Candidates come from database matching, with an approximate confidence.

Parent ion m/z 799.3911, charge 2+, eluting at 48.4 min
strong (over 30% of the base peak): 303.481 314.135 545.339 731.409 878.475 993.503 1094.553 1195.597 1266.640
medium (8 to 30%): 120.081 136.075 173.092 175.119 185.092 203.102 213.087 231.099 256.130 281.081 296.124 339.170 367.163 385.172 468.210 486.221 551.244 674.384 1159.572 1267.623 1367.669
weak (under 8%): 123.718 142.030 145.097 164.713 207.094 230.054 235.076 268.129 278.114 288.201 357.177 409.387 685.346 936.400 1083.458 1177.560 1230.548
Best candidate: ETTATTDFGEGSLLR - 0.99
Modified residues: none
Formula: C67H108N18O27
Precursor mass error: +2.8 ppm
Explained intensity: 71%
Cleavages seen: 11 of 14
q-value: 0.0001
Neutral mass: 1596.768 Da
Order not fixed by the main ion series: E1-T2, G11-L13
Interpreted peaks: y11 1195.597 | y10 1094.553 | y8 878.475 | y9 993.503 | y7 731.409 | y12 1266.640 | y5 545.339 | b3-H2O 314.135 | b5-H2O 486.221 | y13 1367.669 | y1 175.119 | b2-H2O 213.087 | b4-H2O 385.172 | immonium F 120.081 | y6 674.384 | a2 203.102 | b2 231.099 | internal-TA 173.092 | internal-TA-CO 145.097 | y2 288.201

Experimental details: This one is from Drosophila melanogaster. Sample conditions: material: cultured cells; medium: Schneider's Drosophila medium; time: 48 h. For digestion, trypsin was used. Instrument: Q Exactive HF; fragmentation: HCD.